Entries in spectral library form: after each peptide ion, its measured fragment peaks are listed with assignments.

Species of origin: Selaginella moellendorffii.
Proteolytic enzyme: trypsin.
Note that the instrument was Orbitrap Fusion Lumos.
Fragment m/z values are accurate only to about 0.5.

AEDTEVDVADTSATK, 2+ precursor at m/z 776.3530
528.36 17 b5-H2O
546.35 16 b5
547.39 10
622.48 38 y6
634.23 12
644.26 15
645.48 29 b6
646.54 11 b6 isotope
648.41 11
650.39 14
682.98 13
685.82 16
687.43 10
693.54 64 y7
694.58 17 y7 isotope
695.30 12
696.40 14
700.65 11
710.77 11
711.79 11
715.76 14
716.98 35
718.68 23
719.53 26
721.03 10
722.09 21
726.21 11
727.03 10
728.18 13
731.55 15
732.79 24
734.92 15
735.77 35
736.56 17
737.78 48
738.75 15
740.85 23
741.82 15
743.70 51
744.82 15
745.78 48
746.59 27
747.64 36
748.58 40
749.62 51
750.87 36
751.77 30
753.28 34
754.72 33
755.51 37
756.55 45
757.86 83
758.75 100
759.69 37
760.77 55
761.91 15
762.94 61
763.90 29
764.73 46
765.62 27
766.81 38
767.58 81 precursor-H2O++
786.97 11
792.66 29 y8
793.67 18 y8 isotope
805.96 15
812.10 18
832.59 44
833.57 30
842.30 14
859.56 15 b8
861.71 28
862.49 15
869.32 11
883.55 12
886.60 14
889.80 26
894.79 13
907.60 83 y9
908.66 47 y9 isotope
911.94 14
912.76 17
913.97 15
927.78 14
930.59 25 b9
939.66 20
944.90 15
949.00 10
968.00 11
972.27 12
1002.53 19
1006.72 93 y10
1007.75 40 y10 isotope
1041.56 21
1065.47 11
1102.85 11
1132.00 10
1135.77 10 y11
1147.06 12
1295.82 10
Probability correct: 99%

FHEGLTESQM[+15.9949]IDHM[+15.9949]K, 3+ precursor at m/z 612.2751
268.16 4
285.17 19 b2
294.21 3 y2
357.15 4
414.38 7
415.26 4
431.32 4 y3
437.44 5
452.84 4
460.39 4
504.99 3
506.09 6
510.68 4
511.61 7
516.10 5
518.05 5
527.00 9
533.66 5
536.35 4
540.50 6
542.32 5
544.77 6
546.33 5 y4
548.44 5
549.33 6
554.54 7
558.35 4
559.34 5
562.14 3
562.84 20
563.64 66 y14+++ or b14+++
564.76 8
565.89 4
567.11 7
569.63 10
570.44 4
571.70 6
572.54 7
573.98 4
575.34 6
576.39 5
579.18 9
580.00 15 b10-H2O++
580.96 8
582.72 4
584.38 5 b5
585.35 24
586.26 11
586.93 5
588.11 5
589.22 9 b10++
590.00 8
591.22 81
591.88 22
592.66 4
593.63 23
594.61 50
595.57 29
596.47 7
597.23 4
597.84 4
599.75 9
600.91 52
601.84 5
603.02 71
604.10 27
605.58 4
643.34 5
659.41 13 y5
667.83 4
679.51 7
688.18 5
694.17 4
702.91 4
711.78 24 y12++
712.57 9
723.62 3
735.05 10
735.88 4
736.93 3
744.09 35
745.20 7
762.78 4
767.24 24
768.03 5
776.21 100 y13++
777.06 15
779.64 4
780.65 6
796.53 4
806.62 5
814.58 4
815.69 4
816.65 4
844.37 5
845.17 9 b14++
880.68 11
881.64 8
951.76 5
1052.72 7
Probability correct: 99%

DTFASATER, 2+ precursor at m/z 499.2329
191.13 6
217.14 8 b2
219.26 5
244.20 3
245.12 3
304.28 5 y2
334.23 6
341.32 4
346.18 15 b3-H2O
364.16 10 b3
382.42 5
390.50 4
391.41 24 y7++
405.34 13 y3
406.45 3 y3 isotope
413.15 5
417.39 3 b4-H2O
418.49 3
419.52 3
424.10 3
435.30 31 b4
436.34 7 b4 isotope
441.50 4
442.40 5
447.17 3
449.63 5
452.55 3
459.55 4
463.42 19
464.37 5
465.12 3
467.44 4
468.48 5
469.52 3
471.74 3
473.80 4
476.39 19 y4
477.41 7 y4 isotope
478.36 3
479.31 6
480.61 6
481.52 20
482.30 3
483.16 3
484.06 4
485.40 15
486.68 7
487.58 10
488.34 5
489.65 32
490.49 100 precursor-H2O++
491.27 8
492.52 14
511.52 4
512.71 3
517.54 3
522.39 7 b5
535.46 30
536.44 10
541.54 4
545.43 3 y5-H2O
558.25 4
559.81 6
562.61 6
563.38 46 y5
564.35 10 y5 isotope
565.89 18
566.83 3
575.40 5 b6-H2O
576.57 4
593.51 8
600.11 3
603.02 24
607.78 4
609.02 68
610.55 3
625.48 3
631.56 3
634.52 46 y6
635.64 20 y6 isotope
641.21 3
642.52 7
657.46 4
662.18 3
664.54 8
665.53 4
694.51 3 b7
727.83 5
754.57 4
755.64 6
763.52 3 y7-H2O
769.45 3
770.58 3
779.58 54
780.60 21
781.54 43 y7
782.58 17 y7 isotope
823.71 3
824.67 3
858.83 3
Probability correct: 99%

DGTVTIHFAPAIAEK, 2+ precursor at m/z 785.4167
551.45 13
559.39 11
569.43 16 b6-H2O
599.42 12
626.61 23
628.66 37 y6
629.60 14 y6 isotope
631.65 12
649.13 45 y12++
649.91 17
665.66 11
679.44 25
680.41 11
684.89 16
692.60 19
698.38 11
699.59 47 y7
703.07 67
703.84 27
704.73 11
713.12 14
719.23 21
720.47 23
722.81 15
724.26 25
725.22 13
726.27 15
727.01 13
727.99 41 y14++
728.74 23
730.83 27
731.83 20
732.77 40
735.42 23
742.44 18
748.33 24
749.50 44
750.44 42
752.67 13
753.72 15
755.46 24
756.78 11
758.02 25
758.84 13
761.57 38
763.26 18
764.37 31
765.80 24
766.74 47
767.84 100
768.86 13
770.29 30
771.54 27
772.82 29
774.00 29
774.88 26
775.81 50
776.74 84 precursor-H2O++
797.54 12
827.78 19
831.55 12
837.74 23
843.61 13
845.65 12
846.67 33 y8
847.56 19 y8 isotope
853.32 19
854.29 11
868.19 11
869.91 14
871.55 28 b8
878.94 16
887.96 14
891.91 14
910.82 11
912.39 36
920.66 14
924.65 19 b9-H2O
927.28 11
931.63 15
939.49 10
942.72 36 b9
943.75 11 b9 isotope
947.03 11
960.83 12
983.77 79 y9
984.76 35 y9 isotope
998.97 11
1005.45 13
1018.58 14
1019.55 14
1071.70 12
1096.90 11 y10
1097.96 21
1116.95 12
1197.83 19 y11
1198.91 12 y11 isotope
1223.86 17 b12
1294.98 16 b13
1423.93 11 b14
Probability correct: 99%

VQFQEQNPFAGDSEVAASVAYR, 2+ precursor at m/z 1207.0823
409.31 11
508.50 6 y4
593.41 7
595.52 19 y5
596.51 7 y5 isotope
666.55 14 y6
667.65 6 y6 isotope
737.58 23 y7
738.54 11 y7 isotope
836.71 22 y8
857.69 16 b7-NH3
858.57 11 b7-NH3 isotope
874.63 14 b7
875.72 6 b7 isotope
965.66 7 y9
1003.73 6
1011.46 6
1029.31 6
1052.69 18 y10
1053.79 12 y10 isotope
1055.73 8
1075.22 6
1085.09 6
1093.98 32 y20++
1094.80 6
1099.00 7
1101.87 8 b9-NH3
1108.65 9
1117.78 8
1118.86 15 b9
1126.39 7
1128.90 7
1133.87 8
1138.86 11
1146.70 9
1153.31 7
1155.61 13
1156.90 7
1158.47 22
1161.93 9 a10
1166.46 7
1167.82 16 y11
1169.09 12
1171.06 8
1172.10 9
1172.88 19 b10-NH3
1176.07 6
1177.06 7
1180.20 11
1181.09 11
1183.55 14
1184.69 19
1186.03 16
1188.92 8
1189.93 49 b10
1190.91 15 b10 isotope
1191.93 6
1193.77 6
1224.88 57 y12
1225.81 33 y12 isotope
1290.86 6
1295.92 24 y13
1296.89 16 y13 isotope
1297.90 15
1298.88 8
1304.09 7
1328.64 6
1334.50 6
1362.10 12
1411.83 6
1426.01 9 y14-NH3
1444.01 7
1464.63 7
1522.01 7 y15-H2O
1540.01 100 y15
1541.11 72 y15 isotope
1542.16 11
1563.09 7
1578.09 7 b14
1579.05 6 b14 isotope
1627.04 9
1636.77 6
1641.59 11
1654.13 29 y16
1655.22 17 y16 isotope
1660.21 6
1677.06 15 b15
1678.03 14 b15 isotope
1728.11 12
1729.10 7
1748.15 9 b16
1749.22 8 b16 isotope
1782.26 7 y17
1819.14 15 b17
1820.19 14 b17 isotope
1821.20 6
1858.04 7
1906.20 6 b18
1912.39 7
1988.23 6 b19-NH3
Probability correct: 90%

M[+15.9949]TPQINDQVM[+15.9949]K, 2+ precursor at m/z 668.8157
249.15 4 b2
315.23 4
340.96 5
357.30 2
359.05 3
359.92 4
386.31 8
387.19 2
427.31 4
429.26 13
430.17 29
431.24 13
450.31 3
458.81 4
467.35 4
468.49 2
469.47 2
485.35 9
508.75 2
544.99 72 y9++
546.19 4
554.62 2
561.89 8
568.47 9
572.39 5
573.16 3
577.32 2
580.84 3
587.54 7 b5
594.92 4
596.00 4
607.22 4
610.13 3
614.60 7
616.56 4
618.43 6 y5-H2O
619.49 7
620.84 3
624.57 7
625.68 3
627.16 3
627.87 5
630.23 3
631.00 3
633.06 2
634.76 12
635.91 16
637.16 20
637.80 3
639.65 5
641.46 5
642.48 9
644.06 10
645.90 7
647.15 8
648.44 6
649.67 16
650.52 26
651.58 47
652.41 11
653.10 13
654.22 5
655.15 3
655.90 5
657.05 7
658.15 5
659.27 21
660.07 96 precursor-H2O++
661.03 6
684.34 4
688.58 3
702.37 3
712.63 4
721.58 2
750.54 8 y6
751.44 2 y6 isotope
791.47 3
793.21 2
802.69 3
814.65 4
816.57 5 b7
835.81 4
853.62 100
854.71 5
863.59 3 y7
868.68 3
872.65 2
933.00 5
952.75 5
968.80 3
991.66 4 y8
1023.73 15
1025.66 3 b9-H2O
1044.54 4
1063.69 3
1064.85 3
1088.78 29 y9
1089.81 7 y9 isotope
1123.06 2
1172.67 3
Probability correct: 99%